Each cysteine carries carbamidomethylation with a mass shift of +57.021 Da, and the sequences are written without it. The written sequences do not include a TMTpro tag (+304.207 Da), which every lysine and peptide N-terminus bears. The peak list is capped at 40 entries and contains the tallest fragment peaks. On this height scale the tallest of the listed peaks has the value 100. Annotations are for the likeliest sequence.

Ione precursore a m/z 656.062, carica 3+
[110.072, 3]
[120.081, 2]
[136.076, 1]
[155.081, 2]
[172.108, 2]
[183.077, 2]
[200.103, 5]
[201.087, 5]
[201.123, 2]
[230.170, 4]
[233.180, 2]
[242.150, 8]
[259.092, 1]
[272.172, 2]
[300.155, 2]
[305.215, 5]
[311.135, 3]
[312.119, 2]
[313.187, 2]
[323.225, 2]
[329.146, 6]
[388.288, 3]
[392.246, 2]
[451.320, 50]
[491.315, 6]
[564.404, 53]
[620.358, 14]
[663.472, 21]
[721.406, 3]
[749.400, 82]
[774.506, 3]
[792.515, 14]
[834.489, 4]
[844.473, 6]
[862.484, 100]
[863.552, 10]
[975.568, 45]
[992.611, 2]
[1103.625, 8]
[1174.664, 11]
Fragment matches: y_1+ at 451.320, y_2+ at 564.404, y_3+ at 663.472, y_4+ at 792.515, y_5+ at 863.552, b_1+ at 392.246, b_2+ at 491.315, b_3+ at 620.358, b_4+ at 749.400, b_5+ at 862.484, b_6+ at 975.568, b_7+ at 1103.625, b_8+ at 1174.664, y_4-H2O+ at 774.506, b_5-H2O+ at 844.473, a_4+ at 721.406, a_5+ at 834.489, int(QA-CO) at 172.108, int(AE-H2O) at 183.077, int(QA) at 200.103, int(AE) at 201.087, int(LQ) at 242.150, int(EE) at 259.092, int(AEV) at 300.155, int(QAE-H2O) at 311.135, int(LQA) at 313.187, int(QAE) at 329.146, tag ion at 305.215
First choice: SVEELLQAEVLK
Reliability: confident
PTMs: only the fixed ones | Calculated monoisotopic mass: 1965.1643 Da | Matched intensity: 95% | Backbone bonds with an ion: 11 of 11 | Protein: Kinectin isoform X1 (KTN1, A0A9F2NVD8) | Position in protein: 815-826 | Precursor neutral mass: 1965.164 Da

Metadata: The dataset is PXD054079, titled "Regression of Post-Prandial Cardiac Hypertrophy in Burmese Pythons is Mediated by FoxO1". Species: Python bivittatus. Recorded for this sample: material: heart ventricle tissue; mixed: pooled feeding timepoints (TMT multiplex). Protease for the digest: trypsin. MS used: Q Exactive HF-X. The peak lists were processed by MaxQuant, which moves fragments of known charge to their 1+ m/z.